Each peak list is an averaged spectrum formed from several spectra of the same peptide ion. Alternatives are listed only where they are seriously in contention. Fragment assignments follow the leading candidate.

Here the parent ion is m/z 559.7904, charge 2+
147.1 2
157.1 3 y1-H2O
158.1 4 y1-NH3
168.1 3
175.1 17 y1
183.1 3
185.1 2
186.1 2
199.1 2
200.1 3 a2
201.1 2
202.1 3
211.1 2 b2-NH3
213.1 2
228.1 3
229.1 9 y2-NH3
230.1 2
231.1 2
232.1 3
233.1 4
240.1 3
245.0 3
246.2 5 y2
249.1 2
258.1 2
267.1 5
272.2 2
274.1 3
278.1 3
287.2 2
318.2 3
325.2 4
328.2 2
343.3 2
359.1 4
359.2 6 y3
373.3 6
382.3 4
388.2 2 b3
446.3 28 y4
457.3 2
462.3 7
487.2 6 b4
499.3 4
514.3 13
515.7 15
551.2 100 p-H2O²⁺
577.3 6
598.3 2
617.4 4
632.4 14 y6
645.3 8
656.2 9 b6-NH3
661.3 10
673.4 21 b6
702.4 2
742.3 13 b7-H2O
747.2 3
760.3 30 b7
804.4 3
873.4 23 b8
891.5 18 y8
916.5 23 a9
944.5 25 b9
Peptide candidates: {"RAC(+57.02)VGESLAR": "99%"}
Mods: carbamidomethylation on C3
Elemental formula: C44H79N17O15S
Calculated mass: 1117.5662 Da
Share of listed intensity explained: 69%
Cleavages seen: 7 of 9
From protein: Cytochrome P450 2C23 (Cyp2c23, P24470)
Stretches of unproven order: R1-A2, G5-E6

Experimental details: This one is from Rattus norvegicus. Dissociation method: CID. Expect fragment mass errors of up to 0.5 m/z.